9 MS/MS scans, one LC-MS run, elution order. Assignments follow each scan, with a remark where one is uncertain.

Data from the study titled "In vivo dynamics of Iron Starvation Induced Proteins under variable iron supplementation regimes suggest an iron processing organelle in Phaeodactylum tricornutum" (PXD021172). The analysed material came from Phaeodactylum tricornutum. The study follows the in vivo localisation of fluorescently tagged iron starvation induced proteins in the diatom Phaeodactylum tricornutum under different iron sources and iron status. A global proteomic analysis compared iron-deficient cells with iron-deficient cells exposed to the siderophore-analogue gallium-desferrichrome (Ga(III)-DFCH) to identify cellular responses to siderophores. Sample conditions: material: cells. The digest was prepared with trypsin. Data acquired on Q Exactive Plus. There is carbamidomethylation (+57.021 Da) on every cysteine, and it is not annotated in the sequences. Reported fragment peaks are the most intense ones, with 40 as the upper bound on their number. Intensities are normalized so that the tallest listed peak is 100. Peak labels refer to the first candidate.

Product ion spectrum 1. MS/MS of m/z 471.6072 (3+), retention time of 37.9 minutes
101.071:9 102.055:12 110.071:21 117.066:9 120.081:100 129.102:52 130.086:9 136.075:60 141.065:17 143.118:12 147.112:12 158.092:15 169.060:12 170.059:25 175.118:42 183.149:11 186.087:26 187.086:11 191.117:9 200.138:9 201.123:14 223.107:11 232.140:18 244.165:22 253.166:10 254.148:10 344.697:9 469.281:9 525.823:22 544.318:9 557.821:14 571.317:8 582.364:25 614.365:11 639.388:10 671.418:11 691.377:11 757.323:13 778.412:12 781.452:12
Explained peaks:
y(1) +R	175.12
y(9)(2+)	557.82
y(10)(2+) +I	614.37
b(2) +AN	186.09
y(5)-CH4SO	571.32
y(7)-CH4SO	781.45
y(9)-CH4SO(2+)	525.82
y(10)-CH4SO(2+)	582.36
b(2)-NH3	169.06
a(2)	158.09
immonium E	102.06
Interpretation: ANILRPIALM[+15.9949]ER 0.90
Theoretical neutral mass: 1411.7970 Da
Mass error: +2.0 ppm

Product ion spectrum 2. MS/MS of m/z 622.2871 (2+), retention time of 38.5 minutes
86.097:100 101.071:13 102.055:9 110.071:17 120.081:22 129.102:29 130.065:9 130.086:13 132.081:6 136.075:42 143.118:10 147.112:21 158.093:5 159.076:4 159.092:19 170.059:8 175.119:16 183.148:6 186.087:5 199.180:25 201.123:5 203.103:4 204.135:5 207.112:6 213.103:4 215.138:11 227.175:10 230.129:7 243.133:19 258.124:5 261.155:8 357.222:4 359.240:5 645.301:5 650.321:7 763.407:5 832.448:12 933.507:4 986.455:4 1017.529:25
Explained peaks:
y(1) +K	147.11
y(8)	986.46
b(2) +WA	258.12
y(1)-H2O	129.10
y(1)-NH3	130.09
a(2)	230.13
immonium L/I	86.10
immonium E	102.06
immonium Y	136.08
immonium W	159.09
Interpretation: WAALM[+15.9949]DTYEK 0.60 or anything else 0.40

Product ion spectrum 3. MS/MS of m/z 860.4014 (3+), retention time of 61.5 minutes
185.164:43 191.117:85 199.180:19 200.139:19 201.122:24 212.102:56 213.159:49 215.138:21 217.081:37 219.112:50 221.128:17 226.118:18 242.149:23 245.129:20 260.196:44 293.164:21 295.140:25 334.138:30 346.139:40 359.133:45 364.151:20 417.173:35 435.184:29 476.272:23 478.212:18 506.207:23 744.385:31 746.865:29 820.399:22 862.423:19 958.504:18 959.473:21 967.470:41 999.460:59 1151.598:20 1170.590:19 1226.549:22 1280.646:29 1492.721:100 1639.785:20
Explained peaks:
y(2) +IK	260.20
y(4) +SE	476.27
y(9)	1151.60
y(10) +E	1280.65
y(12) +PD	1492.72
y(12)(2+)	746.87
y(13) +F	1639.79
y(13)(2+)	820.40
y(16)(2+) +PNM[+15.9949]	999.46
b(2) +AF	219.11
b(3) +D	334.14
b(4) +T	435.18
y(16)-CH4SO(2+)	967.47
b(4)-H2O	417.17
a(2)	191.12
int. PN	212.10
int. DT	217.08
int. FP	245.13
int. FDT-H2O	346.14
int. FDT	364.15
int. FPNM[+15.9949]	506.21
Interpretation: AFDTFPNM[+15.9949]FPDEQYLRDSEIK 0.99
Theoretical neutral mass: 2578.1686 Da
Mass error: +5.3 ppm

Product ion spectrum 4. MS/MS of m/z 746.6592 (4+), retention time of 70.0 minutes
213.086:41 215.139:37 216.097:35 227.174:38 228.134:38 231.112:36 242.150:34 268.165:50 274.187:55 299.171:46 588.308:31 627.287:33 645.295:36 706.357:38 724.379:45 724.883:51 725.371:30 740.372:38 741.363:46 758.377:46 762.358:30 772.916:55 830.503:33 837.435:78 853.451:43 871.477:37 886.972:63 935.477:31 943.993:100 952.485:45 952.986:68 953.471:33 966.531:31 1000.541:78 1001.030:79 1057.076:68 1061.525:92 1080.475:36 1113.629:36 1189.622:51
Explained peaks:
y(2) +VR	274.19
y(5) +NAE	588.31
y(9)	1061.53
y(10) +K	1189.62
y(13)(2+) +LEL	772.92
y(14)(2+) +E	837.44
y(15)(2+) +V	886.97
y(16)(2+) +N	943.99
y(17)(2+) +L	1000.54
y(18)(2+) +L	1057.08
y(19)(2+) +L	1113.63
b(6)	645.30
b(7) +I	758.38
b(8) +L	871.48
y(16)-NH3(2+)	935.48
b(6)-H2O	627.29
b(7)-H2O	740.37
b(7)-NH3	741.36
b(8)-H2O	853.45
b(9)-H2O	966.53
int. TN	216.10
int. IL	227.17
int. LN	228.13
int. PGI	268.17
Interpretation: QFTNPGILLLNVELELKSEKENAEVR 0.90
Theoretical neutral mass: 2982.6026 Da
Mass error: +1.7 ppm

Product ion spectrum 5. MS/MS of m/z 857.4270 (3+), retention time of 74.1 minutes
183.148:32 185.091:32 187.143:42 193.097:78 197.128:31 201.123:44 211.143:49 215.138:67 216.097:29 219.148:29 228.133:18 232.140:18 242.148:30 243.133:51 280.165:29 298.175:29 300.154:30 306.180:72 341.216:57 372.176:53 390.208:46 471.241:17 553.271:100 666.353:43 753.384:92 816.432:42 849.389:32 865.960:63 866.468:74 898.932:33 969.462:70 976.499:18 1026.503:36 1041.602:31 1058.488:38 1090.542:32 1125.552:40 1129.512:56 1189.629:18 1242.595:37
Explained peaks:
y(9)	1058.49
y(10) +A	1129.51
y(11) +I	1242.60
b(2) +IE	243.13
b(3) +E	372.18
a(2)	215.14
Interpretation: IEELVSSQSGGLQIADDASQFFTK 0.60 or anything else 0.40

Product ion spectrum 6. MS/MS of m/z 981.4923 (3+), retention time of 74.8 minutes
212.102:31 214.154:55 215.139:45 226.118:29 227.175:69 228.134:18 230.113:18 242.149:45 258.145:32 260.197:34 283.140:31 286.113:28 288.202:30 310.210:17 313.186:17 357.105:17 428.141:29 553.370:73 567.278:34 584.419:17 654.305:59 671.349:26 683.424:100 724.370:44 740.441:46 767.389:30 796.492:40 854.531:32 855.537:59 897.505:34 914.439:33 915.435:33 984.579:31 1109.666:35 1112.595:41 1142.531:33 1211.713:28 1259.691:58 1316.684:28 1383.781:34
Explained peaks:
y(5)	567.28
y(6) +S	654.31
y(7) +L	767.39
y(8) +M[+15.9949]	914.44
y(10) +DL	1142.53
b(2) +LL	227.18
y(2)-H2O	258.15
y(8) iso1	915.44
Interpretation: LLATQVTSPVLWENTM[+15.9949]DLM[+15.9949]LSSGFEK 0.60 or anything else 0.40

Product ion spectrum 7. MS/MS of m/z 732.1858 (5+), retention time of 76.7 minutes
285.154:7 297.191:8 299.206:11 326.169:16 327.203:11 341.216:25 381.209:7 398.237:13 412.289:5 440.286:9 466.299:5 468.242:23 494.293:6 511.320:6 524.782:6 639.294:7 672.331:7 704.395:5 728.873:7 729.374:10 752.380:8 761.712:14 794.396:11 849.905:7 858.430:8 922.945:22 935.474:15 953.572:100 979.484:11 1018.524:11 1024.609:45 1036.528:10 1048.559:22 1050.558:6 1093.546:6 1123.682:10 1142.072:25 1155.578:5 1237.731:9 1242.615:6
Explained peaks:
y(7)	704.40
y(10) +GEQ	1018.52
y(11) +H	1155.58
y(12) +S	1242.62
y(13)(2+) +T	672.33
y(14)(2+) +L	728.87
y(15)(2+) +M	794.40
y(16)(2+) +Q	858.43
y(17)(2+) +E	922.95
y(18)(2+) +I	979.48
y(20)(2+) +DL	1093.55
y(20)(3+)	729.37
y(21)(2+) +P	1142.07
y(21)(3+)	761.71
b(4)	327.20
y(16)-NH3(2+)	849.91
a(4)	299.21
int. PAK	297.19
int. DIP	326.17
int. PPTLDD	639.29
Interpretation: AAALPAKPPTLDDIPDLIEQMLTSHGEQSAAATKR 0.90
Theoretical neutral mass: 3655.8880 Da
Mass error: +1.3 ppm
Further peaks fit a co-eluting peptide: LLNVAPLLAEAIAR (2+), giving b(3) 341.22, b(4) 440.29, b(5) 511.32, y(9) 953.57, y(10) 1024.61, y(11) 1123.68

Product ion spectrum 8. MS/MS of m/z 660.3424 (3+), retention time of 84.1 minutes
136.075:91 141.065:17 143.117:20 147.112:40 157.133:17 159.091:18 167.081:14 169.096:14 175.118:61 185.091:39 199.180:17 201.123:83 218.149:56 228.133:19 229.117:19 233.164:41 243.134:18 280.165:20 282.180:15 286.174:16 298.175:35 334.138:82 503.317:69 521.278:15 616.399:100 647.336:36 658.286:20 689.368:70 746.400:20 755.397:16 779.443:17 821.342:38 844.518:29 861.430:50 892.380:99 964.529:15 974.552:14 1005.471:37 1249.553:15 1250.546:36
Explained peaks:
y(1) +K	147.11
y(2) +A	218.15
y(6)	647.34
y(7) +V	746.40
y(8) +D	861.43
b(3) +ADF	334.14
y(2)-NH3	201.12
int. IPS-H2O	280.17
int. IPS	298.18
Interpretation: ADFIPSILNFDVDNLSAK 0.90
Theoretical neutral mass: 1978.0048 Da
Mass error: +0.3 ppm

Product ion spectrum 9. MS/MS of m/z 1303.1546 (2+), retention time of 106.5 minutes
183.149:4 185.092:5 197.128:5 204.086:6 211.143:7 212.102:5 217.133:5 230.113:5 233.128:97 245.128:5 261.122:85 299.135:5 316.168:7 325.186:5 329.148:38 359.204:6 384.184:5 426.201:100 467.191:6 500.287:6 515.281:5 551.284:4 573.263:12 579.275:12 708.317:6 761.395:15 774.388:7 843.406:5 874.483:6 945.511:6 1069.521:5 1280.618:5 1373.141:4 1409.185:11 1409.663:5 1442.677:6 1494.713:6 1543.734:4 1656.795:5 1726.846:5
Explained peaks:
y(2) +YF	329.15
y(3) +P	426.20
y(4) +F	573.26
b(3) +LAM	316.17
b(5) +LA	500.29
b(8) +FGG	761.40
b(9) +I	874.48
b(10) +A	945.51
Interpretation: LAMLAFGGIATQTALGEATQSFPYF 0.90
Theoretical neutral mass: 2604.2934 Da
Mass error: +0.5 ppm